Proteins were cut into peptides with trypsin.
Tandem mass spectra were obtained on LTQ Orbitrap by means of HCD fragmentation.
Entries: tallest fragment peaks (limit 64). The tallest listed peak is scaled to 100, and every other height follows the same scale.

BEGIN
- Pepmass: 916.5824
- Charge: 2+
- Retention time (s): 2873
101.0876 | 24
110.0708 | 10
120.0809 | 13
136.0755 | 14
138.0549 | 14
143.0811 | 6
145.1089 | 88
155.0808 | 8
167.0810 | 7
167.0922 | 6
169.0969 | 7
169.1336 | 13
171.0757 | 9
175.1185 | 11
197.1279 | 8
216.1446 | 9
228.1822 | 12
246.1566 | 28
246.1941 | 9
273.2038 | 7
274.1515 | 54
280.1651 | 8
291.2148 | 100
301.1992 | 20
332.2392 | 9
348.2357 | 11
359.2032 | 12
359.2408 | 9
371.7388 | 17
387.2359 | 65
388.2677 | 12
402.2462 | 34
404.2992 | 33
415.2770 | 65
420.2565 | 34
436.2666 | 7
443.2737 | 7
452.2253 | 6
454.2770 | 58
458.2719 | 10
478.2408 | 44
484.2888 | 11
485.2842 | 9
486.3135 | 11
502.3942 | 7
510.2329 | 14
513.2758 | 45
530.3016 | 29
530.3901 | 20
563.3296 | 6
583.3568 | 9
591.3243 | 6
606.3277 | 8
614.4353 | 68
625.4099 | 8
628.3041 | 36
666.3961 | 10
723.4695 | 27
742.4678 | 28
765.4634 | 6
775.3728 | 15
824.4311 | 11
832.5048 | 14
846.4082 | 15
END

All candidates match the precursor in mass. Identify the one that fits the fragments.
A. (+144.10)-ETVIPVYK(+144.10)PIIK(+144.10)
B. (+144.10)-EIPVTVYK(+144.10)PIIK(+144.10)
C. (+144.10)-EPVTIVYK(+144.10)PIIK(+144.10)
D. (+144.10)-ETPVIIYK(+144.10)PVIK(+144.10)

(+144.10)-EIPVTVYK(+144.10)PIIK(+144.10), choice B.

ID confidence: 99%
Ions assigned: y1 (291.21) | y2 (404.30) | y4 (614.44) | y8++ (625.41) | y10++ (723.47) | b1 (274.15) | b2 (387.24) | b3 (484.29) | b4 (583.36) | y1-H2O (273.20) | b5-H2O (666.40) | b6-H2O (765.46) | a1 (246.16) | a2 (359.24) | internal PVTVYK(+144.10) (832.50) | imm(Y) (136.08) | cleaved tag (145.11)